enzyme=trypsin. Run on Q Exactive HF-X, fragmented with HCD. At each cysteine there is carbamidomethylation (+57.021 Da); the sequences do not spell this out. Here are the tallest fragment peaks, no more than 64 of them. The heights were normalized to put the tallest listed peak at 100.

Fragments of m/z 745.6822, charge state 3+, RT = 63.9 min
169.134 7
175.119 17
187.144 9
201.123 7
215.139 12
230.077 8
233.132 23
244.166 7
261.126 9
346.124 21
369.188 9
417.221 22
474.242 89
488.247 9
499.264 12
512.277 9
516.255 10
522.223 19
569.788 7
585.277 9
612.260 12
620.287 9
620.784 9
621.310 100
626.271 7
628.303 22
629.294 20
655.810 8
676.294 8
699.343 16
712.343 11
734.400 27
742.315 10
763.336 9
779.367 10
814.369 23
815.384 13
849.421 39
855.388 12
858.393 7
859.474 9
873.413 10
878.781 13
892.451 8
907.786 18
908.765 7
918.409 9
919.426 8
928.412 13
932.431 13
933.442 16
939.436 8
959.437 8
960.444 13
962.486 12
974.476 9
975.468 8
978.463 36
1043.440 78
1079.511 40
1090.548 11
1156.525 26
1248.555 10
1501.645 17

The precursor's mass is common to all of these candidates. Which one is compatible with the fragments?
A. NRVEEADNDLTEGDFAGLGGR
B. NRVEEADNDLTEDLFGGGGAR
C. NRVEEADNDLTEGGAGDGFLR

B, NRVEEADNDLTEDLFGGGGAR.

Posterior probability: 0.99
Peaks accounted for:
ion	m/z
y1	175.119
y5	417.221
y6	474.242
y7	621.310
y8	734.400
y9	849.421
y10	978.463
y11	1079.511
b4	499.264
b5	628.303
b6	699.343
b7	814.369
b8	928.412
b9	1043.440
b9++	522.223
b10	1156.525
b11++	629.294
b13	1501.645
b11-H2O++	620.287
b13-H2O++	742.315
int. LT-CO	187.144
int. LT	215.139
int. DN	230.077
int. TED	346.124
b11-H2O++ 13C	620.784